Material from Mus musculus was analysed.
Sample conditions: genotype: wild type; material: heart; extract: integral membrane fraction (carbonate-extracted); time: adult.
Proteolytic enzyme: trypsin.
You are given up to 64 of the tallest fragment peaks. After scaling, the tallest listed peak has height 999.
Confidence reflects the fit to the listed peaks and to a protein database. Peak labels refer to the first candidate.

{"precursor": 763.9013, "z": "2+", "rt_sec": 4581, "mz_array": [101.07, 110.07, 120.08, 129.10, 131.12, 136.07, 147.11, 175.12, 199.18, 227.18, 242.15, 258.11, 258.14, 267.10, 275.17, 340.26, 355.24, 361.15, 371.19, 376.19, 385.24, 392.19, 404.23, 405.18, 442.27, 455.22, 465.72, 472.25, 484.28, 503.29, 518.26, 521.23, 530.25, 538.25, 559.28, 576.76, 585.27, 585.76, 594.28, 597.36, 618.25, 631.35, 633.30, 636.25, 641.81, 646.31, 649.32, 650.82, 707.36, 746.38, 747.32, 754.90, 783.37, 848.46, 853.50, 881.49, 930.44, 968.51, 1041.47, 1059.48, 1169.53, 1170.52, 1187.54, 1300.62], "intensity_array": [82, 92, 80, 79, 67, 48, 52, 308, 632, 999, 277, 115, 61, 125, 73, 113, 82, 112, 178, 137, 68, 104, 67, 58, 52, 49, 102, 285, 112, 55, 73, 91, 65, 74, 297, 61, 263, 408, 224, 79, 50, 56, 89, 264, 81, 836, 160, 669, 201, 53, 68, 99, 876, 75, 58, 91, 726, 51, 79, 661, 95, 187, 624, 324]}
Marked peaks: y1 at 175.12; y4 at 472.25; y5 at 559.28; y6 at 646.31; y7 at 783.37; y7^2 at 392.19; y8 at 930.44; y8^2 at 465.72; y9 at 1059.48; y9^2 at 530.25; y10 at 1187.54; y10^2 at 594.28; y11 at 1300.62; y11^2 at 650.82; y12^2 at 707.36; b2 at 227.18; b3 at 340.26; b5 at 597.36; b7 at 881.49; y4-NH3 at 455.22; y9-H2O at 1041.47; y10-H2O at 1169.53; y10-NH3 at 1170.52; y10-H2O^2 at 585.27; y10-NH3^2 at 585.76; y11-H2O^2 at 641.81; a2 at 199.18; precursor-H2O^2 at 754.90; IQ internal at 242.15; LIQ internal at 355.24; IQE internal at 371.19; QEF internal at 405.18; LIQE internal at 484.28; IQEF internal at 518.26; immonium Q at 101.07; immonium H at 110.07; immonium F at 120.08
Call: LLIQEFHSSPAER [confident, 99%]
PTMs: none
Calculated monoisotopic mass: 1525.7889 Da
Mass error: -0.6 ppm
Explained intensity: 82%
Backbone bonds with an ion: 10 of 12
Source protein: Transmembrane protein 143 (Tmem143, Q8VD26)
Position in protein: 82-94
Species: Mus musculus
Measured neutral mass: 1525.788 Da